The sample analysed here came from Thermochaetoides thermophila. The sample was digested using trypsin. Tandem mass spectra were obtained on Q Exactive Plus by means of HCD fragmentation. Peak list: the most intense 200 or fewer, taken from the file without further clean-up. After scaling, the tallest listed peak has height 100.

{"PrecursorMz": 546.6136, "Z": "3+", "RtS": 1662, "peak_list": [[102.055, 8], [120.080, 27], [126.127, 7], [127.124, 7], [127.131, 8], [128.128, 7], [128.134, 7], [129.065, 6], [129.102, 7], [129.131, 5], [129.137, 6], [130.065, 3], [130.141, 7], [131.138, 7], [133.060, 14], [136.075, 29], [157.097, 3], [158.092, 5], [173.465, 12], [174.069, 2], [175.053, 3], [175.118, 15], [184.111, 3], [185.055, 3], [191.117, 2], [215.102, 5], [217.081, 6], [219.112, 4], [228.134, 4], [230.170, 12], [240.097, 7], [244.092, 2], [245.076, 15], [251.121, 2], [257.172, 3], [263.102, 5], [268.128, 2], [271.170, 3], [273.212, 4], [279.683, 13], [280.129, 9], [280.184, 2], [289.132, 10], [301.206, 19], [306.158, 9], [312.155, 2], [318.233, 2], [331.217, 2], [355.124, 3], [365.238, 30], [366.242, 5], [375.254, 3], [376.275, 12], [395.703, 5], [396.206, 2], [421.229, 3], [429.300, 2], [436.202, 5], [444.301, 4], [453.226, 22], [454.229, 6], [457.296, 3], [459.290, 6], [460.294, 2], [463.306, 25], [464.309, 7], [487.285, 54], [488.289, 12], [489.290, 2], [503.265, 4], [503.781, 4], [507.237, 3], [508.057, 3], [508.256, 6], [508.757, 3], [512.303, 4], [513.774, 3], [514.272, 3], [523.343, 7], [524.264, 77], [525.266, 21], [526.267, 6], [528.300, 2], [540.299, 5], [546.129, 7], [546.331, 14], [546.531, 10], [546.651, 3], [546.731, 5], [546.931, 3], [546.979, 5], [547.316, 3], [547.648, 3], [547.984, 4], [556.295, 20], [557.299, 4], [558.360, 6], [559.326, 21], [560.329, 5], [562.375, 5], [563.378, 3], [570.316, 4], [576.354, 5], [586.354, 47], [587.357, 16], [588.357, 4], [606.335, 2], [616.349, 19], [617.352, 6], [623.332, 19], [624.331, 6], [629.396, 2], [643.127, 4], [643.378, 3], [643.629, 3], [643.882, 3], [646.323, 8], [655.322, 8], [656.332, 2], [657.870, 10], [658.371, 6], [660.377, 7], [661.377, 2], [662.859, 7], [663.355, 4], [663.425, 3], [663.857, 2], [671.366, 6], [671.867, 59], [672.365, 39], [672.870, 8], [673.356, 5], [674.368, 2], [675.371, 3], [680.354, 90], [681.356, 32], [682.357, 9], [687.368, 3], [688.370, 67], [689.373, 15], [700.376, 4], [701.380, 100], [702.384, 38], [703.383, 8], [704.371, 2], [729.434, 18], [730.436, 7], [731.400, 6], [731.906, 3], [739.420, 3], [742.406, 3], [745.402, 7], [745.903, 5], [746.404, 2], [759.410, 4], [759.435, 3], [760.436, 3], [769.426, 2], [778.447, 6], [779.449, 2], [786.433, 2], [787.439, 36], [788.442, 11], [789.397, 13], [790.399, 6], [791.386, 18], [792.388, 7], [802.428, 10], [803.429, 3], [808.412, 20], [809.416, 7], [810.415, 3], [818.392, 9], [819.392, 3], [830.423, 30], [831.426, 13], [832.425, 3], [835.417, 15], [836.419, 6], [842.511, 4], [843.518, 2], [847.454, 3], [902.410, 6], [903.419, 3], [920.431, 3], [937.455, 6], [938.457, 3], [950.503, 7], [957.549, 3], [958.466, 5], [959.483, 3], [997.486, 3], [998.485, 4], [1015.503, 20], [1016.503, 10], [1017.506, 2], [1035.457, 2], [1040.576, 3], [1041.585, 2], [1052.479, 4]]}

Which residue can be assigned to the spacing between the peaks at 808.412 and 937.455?
A difference of 129.043 is observed; it matches glutamate (E), residue mass 129.043.

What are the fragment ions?
175.118	y_1
306.158	y_2
453.226	y_3
524.264	y_4
623.332	y_5
680.354	y_6
808.412	y_7
937.455	y_8
1052.479	y_9
301.206	b_1
487.285	b_2
586.354	b_3
701.380	b_4
830.423	b_5
1015.503	b_7
158.092	y_1-NH3
289.132	y_2-NH3
436.202	y_3-NH3
507.237	y_4-NH3
791.386	y_7-NH3
920.431	y_8-NH3
1035.457	y_9-NH3
997.486	b_7-H2O
273.212	a_1
459.290	a_2
558.360	a_3
802.428	a_5
129.102	GV-CO internal
157.097	GV internal
191.117	AF-CO internal
215.102	VD internal
217.081	DE-CO internal
219.112	AF internal
228.134	GVA internal
245.076	DE internal
102.055	E immonium
120.080	F immonium
230.170	cleaved tag
126.127	tag reporter
127.124	tag reporter
127.131	tag reporter
128.128	tag reporter
128.134	tag reporter
129.131	tag reporter
129.137	tag reporter
130.141	tag reporter
131.138	tag reporter
454.229	y_3 isotope
460.294	a_2 isotope
488.289	b_2 isotope
489.290	b_2 2nd isotope
525.266	y_4 isotope
526.267	y_4 2nd isotope
587.357	b_3 isotope
588.357	b_3 2nd isotope
624.331	y_5 isotope
681.356	y_6 isotope
682.357	y_6 2nd isotope
702.384	b_4 isotope
703.383	b_4 2nd isotope
792.388	y_7-NH3 isotope
803.429	a_5 isotope
809.416	y_7 isotope
810.415	y_7 2nd isotope
831.426	b_5 isotope
832.425	b_5 2nd isotope
938.457	y_8 isotope
1016.503	b_7 isotope
1017.506	b_7 2nd isotope

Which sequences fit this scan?
[TMT6plex]-AWVDEQGVAFMR
Match confidence: firm, 99%
Lower-ranked matches: none found

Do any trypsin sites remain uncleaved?
No missed cleavages.

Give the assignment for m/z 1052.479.
Ion: y_9. m/z: 1052.479. Corresponds to the last 9 residues (DEQGVAFMR), charge 1+.

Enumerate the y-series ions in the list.
y1, y2, y3, y4, y5, y6, y7, y8 and y9.